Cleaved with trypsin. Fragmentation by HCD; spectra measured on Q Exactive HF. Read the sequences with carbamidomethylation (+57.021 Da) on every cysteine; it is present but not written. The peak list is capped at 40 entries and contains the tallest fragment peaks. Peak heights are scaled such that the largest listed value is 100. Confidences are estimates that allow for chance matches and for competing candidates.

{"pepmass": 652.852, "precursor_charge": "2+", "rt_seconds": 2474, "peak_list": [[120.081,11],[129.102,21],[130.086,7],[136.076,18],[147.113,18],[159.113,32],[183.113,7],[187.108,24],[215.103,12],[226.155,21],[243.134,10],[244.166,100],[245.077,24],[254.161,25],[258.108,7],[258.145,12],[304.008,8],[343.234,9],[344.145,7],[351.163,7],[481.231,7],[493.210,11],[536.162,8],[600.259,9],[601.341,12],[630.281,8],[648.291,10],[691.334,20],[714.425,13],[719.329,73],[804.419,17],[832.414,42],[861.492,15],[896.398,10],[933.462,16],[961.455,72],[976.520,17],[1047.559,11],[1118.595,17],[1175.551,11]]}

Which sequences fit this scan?
SVAADFIQQGIR (very high)

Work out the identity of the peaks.
* 120.081 = F immonium
* 159.113 = a(2)
* 187.108 = b(2)
* 258.108 = internal AAD
* 258.145 = b(3)
* 601.341 = y(5)
* 714.425 = y(6)
* 804.419 = a(8)
* 832.414 = b(8)
* 861.492 = y(7)
* 976.520 = y(8)
* 1047.559 = y(9)
* 1118.595 = y(10)

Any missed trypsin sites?
Zero.

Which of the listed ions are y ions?
y5, y6, y7, y8, y9 and y10.

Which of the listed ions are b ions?
b2, b3 and b8.